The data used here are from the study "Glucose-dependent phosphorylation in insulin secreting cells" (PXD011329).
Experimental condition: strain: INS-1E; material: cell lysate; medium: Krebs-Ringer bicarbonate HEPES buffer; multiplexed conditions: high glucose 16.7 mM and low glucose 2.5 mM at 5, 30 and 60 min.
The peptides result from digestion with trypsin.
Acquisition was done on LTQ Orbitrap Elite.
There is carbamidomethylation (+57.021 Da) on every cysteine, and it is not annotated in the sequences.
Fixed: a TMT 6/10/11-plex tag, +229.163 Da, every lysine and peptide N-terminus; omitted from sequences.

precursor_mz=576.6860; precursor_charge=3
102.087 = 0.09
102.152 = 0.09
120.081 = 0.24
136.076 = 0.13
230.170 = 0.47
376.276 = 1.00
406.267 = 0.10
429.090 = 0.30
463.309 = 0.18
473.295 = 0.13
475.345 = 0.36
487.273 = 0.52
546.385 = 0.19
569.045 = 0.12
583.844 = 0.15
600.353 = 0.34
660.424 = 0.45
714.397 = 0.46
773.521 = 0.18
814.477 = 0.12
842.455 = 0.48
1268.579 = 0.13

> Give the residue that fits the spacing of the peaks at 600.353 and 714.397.
The residue mass of asparagine (N) is 114.043, which matches the gap of 114.044.

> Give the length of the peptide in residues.
The peptide is 12 residues long.

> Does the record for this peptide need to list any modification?
The answer is no.

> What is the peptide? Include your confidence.
AGELNQLLNAVK (0.99)

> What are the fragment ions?
whole tag	230.170
y1+	376.276
y2+	475.345
b3+	487.273
y3+	546.385
b4+	600.353
y4+	660.424
b5+	714.397
b6+	842.455

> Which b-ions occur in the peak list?
b3, b4, b5 and b6.

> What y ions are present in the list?
y1, y2, y3 and y4.

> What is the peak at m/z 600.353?
m/z 600.353 is labelled b4+, which refers to the first 4 residues (AGEL), charge 1+.

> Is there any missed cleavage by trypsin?
None.